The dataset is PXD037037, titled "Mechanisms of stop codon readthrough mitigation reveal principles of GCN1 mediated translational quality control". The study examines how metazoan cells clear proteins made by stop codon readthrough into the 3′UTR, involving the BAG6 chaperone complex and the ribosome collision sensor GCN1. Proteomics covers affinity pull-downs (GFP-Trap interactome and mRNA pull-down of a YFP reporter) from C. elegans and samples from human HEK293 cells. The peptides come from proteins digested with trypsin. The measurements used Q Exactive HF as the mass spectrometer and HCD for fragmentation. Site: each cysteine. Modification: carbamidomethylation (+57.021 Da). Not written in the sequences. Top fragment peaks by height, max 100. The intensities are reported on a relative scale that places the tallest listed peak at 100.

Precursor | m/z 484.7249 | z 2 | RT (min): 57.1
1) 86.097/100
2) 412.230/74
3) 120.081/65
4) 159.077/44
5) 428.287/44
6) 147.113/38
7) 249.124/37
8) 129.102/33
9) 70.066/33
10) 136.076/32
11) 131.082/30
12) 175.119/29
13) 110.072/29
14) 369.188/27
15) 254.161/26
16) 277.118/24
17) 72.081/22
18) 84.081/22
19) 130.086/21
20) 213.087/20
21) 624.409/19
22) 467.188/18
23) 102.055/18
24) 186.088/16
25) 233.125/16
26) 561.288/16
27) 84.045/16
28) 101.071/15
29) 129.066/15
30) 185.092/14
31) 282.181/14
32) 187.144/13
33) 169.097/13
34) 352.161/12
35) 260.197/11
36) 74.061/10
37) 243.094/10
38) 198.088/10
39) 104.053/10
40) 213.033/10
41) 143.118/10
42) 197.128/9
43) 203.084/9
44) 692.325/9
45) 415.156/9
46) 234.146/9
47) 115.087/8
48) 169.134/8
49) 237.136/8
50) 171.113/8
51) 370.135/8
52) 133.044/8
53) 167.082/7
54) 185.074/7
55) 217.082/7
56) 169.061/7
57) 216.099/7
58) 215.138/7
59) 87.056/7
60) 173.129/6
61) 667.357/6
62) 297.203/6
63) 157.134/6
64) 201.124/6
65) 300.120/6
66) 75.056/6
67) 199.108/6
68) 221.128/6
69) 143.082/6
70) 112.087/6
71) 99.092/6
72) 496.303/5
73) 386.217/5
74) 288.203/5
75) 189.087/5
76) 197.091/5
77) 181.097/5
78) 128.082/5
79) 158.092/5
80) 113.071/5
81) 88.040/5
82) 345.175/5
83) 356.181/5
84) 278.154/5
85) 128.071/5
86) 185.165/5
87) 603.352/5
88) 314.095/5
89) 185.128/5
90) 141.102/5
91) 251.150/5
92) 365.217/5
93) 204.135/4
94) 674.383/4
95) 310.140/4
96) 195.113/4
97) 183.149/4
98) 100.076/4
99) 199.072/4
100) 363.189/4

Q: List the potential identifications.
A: {"FEMPTESK": "95%"}

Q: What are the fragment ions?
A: 70.07 -> imm. P | 74.06 -> imm. T | 84.05 -> imm. E-H2O | 84.08 -> imm. K-NH3 | 102.06 -> imm. E | 104.05 -> imm. M | 120.08 -> imm. F | 129.10 -> y1-H2O | 130.09 -> y1-NH3 | 147.11 -> y1 | 234.15 -> y2 | 249.12 -> a2 | 277.12 -> b2 | 345.18 -> y3-H2O | 363.19 -> y3 | 561.29 -> y5 | 692.33 -> y6

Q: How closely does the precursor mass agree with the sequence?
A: We calculate m/z 484.7233, so the error is +3.3 ppm.

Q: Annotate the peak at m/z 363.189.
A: It is y3 at m/z 363.189: the last 3 residues (ESK), charge 1+.